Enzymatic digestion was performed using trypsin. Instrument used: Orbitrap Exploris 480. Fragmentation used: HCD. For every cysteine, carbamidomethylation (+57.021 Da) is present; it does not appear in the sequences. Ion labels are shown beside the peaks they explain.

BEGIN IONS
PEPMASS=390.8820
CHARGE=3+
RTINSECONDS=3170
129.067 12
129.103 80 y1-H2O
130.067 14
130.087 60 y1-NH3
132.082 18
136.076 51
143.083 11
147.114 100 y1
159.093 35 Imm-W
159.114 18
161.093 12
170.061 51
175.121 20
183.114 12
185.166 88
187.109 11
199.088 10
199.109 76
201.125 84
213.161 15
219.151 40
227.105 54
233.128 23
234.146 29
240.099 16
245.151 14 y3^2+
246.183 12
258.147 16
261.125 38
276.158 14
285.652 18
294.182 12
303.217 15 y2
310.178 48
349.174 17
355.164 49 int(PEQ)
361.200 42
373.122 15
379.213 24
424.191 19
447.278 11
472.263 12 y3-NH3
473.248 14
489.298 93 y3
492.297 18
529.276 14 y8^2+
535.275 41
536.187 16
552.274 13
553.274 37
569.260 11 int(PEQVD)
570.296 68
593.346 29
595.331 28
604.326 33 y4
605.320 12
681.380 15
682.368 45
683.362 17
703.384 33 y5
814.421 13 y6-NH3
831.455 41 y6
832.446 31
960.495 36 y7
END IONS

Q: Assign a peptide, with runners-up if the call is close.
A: LPEQVDWRK
Certainty: 99%

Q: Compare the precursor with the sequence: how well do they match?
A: The calculated m/z is 390.8804, so the error is +4.1 ppm.

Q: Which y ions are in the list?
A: y1, y2, y3, y4, y5, y6, y7 and y8.

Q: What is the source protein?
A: Cysteine proteinase (cysteine proteinase: BCP, Q26425), residues 127 to 135; it is shared, with other genes numbering 1.